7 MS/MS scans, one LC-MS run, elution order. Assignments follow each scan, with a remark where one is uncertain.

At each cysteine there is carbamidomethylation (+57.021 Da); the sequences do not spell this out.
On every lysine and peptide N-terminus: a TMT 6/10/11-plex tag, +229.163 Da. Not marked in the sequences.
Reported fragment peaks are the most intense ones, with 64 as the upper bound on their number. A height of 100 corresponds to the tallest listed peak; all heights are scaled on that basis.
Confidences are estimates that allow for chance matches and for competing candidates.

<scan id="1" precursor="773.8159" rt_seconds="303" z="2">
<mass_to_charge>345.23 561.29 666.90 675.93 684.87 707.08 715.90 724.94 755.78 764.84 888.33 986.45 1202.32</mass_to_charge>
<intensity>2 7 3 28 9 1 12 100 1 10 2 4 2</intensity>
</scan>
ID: DTDHS(+79.97)RS(+79.97)PSR
How sure: doubtful, 25%
Not ruled out: DTDHSRS(+79.97)PS(+79.97)R [doubtful, 25%]; DTDHS(+79.97)RSPS(+79.97)R [doubtful, 5%]
Peak labels, taking the likeliest candidate: 724.94 [parent-H3PO4++], 764.84 [parent-H2O++], 561.29 [b(3)], 986.45 [y(7)], 345.23 [b(1)], 888.33 [y(7)-H3PO4]

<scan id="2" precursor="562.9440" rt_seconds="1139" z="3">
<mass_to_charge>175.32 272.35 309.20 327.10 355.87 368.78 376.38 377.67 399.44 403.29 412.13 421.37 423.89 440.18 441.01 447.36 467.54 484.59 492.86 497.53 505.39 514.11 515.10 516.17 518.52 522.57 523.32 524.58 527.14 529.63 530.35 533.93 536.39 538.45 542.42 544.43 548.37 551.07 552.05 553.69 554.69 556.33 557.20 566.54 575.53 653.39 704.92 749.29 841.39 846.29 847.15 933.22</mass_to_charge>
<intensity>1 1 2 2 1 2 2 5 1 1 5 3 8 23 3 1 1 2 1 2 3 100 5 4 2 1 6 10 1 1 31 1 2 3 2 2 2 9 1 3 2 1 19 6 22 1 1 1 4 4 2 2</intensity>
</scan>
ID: GASAHTSPQT(+79.97)PPAR
How sure: confident, 98%
Precursor mass error: +0.7 ppm
Peak labels: 530.35 [parent-H3PO4+++], 440.18 [y(4)], 575.53 [b(10)-H3PO4++], 557.20 [parent-H2O+++], 524.58 [b(9)-H2O++], 423.89 [y(7)++], 523.32 [y(5)-H3PO4], 412.13 [b(7)-H2O++], 377.67 [b(6)++], 841.39 [b(7)], 846.29 [y(7)], 441.01 [y(4) iso1], 421.37 [b(7)++], 847.15 [y(7) iso1]

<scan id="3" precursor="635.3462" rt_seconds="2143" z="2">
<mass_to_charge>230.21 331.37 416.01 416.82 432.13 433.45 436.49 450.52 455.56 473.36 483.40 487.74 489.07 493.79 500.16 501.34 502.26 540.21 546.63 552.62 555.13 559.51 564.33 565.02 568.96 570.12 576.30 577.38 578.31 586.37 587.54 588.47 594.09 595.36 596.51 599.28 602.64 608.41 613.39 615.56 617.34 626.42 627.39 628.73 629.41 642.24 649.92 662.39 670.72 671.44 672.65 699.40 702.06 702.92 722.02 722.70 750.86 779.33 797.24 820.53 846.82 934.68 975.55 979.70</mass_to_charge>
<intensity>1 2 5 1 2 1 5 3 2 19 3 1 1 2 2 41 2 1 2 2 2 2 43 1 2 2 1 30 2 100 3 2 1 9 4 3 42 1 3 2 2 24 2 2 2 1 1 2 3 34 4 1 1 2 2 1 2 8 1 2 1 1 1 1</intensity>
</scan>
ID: TTS(+79.97)PTPK
How sure: fairly confident, 90%
Precursor mass error: -0.4 ppm
Peak labels: 586.37 [parent-H3PO4++], 501.34 [b(3)-H3PO4], 671.44 [y(4)], 626.42 [parent-H2O++], 473.36 [y(2)], 779.33 [b(5)-H2O], 599.28 [b(3)], 502.26 [b(3)-H3PO4 iso1], 699.40 [b(5)-H3PO4]

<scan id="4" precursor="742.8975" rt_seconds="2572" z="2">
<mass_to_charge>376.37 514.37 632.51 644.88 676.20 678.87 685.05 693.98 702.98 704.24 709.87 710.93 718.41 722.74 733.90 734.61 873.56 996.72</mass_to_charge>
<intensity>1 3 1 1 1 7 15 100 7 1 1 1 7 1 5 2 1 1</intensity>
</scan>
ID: QSS(+79.97)LQQQK
How sure: tentative, 50%
Not ruled out: QS(+79.97)SLQQQK [tentative, 40%]
Peak labels, taking the likeliest candidate: 693.98 [parent-H3PO4++], 733.90 [parent-H2O++], 514.37 [b(3)-H3PO4], 632.51 [y(3)], 376.37 [y(1)]

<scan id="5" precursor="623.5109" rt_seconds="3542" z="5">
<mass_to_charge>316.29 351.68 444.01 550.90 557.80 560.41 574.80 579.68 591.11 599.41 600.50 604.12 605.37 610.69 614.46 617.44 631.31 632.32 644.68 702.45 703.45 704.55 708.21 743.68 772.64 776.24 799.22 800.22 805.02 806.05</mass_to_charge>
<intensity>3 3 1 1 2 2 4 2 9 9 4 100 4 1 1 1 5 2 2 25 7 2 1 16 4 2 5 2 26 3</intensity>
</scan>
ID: ENSAAPS(+79.97)PGRPQSAS(+79.97)PAKEEQK
How sure: tentative, 40%
Not ruled out: ENSAAPS(+79.97)PGRPQS(+79.97)ASPAKEEQK [doubtful, 10%]; ENSAAPSPGRPQS(+79.97)AS(+79.97)PAKEEQK [doubtful, 5%]
Peak labels, taking the likeliest candidate: 604.12 [parent-H3PO4^5], 805.02 [y(17)+++], 702.45 [b(5) or b(12)-H3PO4++], 631.31 [b(4)], 644.68 [y(7)++], 632.32 [b(4) iso1]

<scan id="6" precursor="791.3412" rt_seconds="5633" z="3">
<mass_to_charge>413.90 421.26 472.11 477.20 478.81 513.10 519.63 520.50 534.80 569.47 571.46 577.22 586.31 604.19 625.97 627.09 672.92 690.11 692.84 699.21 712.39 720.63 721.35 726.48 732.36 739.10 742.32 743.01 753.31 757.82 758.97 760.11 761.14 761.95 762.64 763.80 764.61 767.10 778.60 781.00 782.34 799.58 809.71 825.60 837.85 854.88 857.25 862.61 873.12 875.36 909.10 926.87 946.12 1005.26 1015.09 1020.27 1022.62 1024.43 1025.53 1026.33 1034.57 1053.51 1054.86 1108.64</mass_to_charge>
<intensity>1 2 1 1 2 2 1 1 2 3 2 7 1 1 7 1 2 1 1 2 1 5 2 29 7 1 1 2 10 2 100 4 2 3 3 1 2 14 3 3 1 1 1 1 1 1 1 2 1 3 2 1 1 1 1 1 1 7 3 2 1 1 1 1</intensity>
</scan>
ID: DQFGSS(+79.97)HS(+79.97)LPEVQQHMR
How sure: tentative, 55%
Not ruled out: DQFGS(+79.97)SHS(+79.97)LPEVQQHMR [tentative, 40%]
Peak labels, taking the likeliest candidate: 758.97 [parent-H3PO4+++], 1024.43 [y(8)], 625.97 [b(9)-H3PO4++], 1025.53 [y(8) iso1]

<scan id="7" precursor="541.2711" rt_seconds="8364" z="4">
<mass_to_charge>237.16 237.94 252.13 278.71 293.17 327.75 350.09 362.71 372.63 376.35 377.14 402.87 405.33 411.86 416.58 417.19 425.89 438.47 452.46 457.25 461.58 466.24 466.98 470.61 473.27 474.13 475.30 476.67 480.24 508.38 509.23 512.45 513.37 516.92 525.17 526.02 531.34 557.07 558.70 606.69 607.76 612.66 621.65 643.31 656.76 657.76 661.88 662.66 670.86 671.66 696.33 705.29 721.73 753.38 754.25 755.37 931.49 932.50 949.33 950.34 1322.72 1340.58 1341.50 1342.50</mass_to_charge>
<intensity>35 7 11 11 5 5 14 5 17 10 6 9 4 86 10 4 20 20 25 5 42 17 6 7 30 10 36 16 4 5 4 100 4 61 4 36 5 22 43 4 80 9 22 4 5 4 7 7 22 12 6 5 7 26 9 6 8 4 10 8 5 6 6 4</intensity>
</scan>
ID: GMYDGPVYEVPAT(+79.97)PK
How sure: confident, 99%
Precursor mass error: -0.9 ppm
Peak labels: 411.86 [y(5)++], 607.76 [y(8)++], 516.92 [parent-H3PO4++++], 558.70 [y(8)-H3PO4++], 461.58 [y(6)++], 526.02 [y(7)++], 475.30 [b(7)++], 237.16 [y(2)++], 473.27 [y(2)], 753.38 [b(5)], 670.86 [b(10)++], 621.65 [b(9)++], 557.07 [b(8)++], 425.89 [b(6)++], 466.24 [b(7)-H2O++], 476.67 [y(7)-H3PO4++], 278.71 [y(3)-H3PO4++], 376.35 [y(1)], 949.33 [b(7)], 474.13 [y(2) iso1], 754.25 [b(5) iso1], 931.49 [b(7)-H2O], 661.88 [b(10)-H2O++], 696.33 [b(4)], 1341.50 [b(10) iso1], 1340.58 [b(10)], 327.75 [y(3)++], 362.71 [y(5)-H3PO4++], 705.29 [y(10)++], 1322.72 [b(10)-H2O], 932.50 [b(7)-H2O iso1]

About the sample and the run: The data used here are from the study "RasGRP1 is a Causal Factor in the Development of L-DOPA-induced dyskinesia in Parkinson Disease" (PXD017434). Sample source (organism): Mus musculus. Recorded for this sample: material: striatum; treatment: L-DOPA; extract: phosphopeptide enrichment (Fe-NTA). Peptides were produced with trypsin as the protease. For these measurements the instrument was Orbitrap Fusion and fragmentation was done by CID. Fragment masses are of low resolution, good to about 0.5 m/z.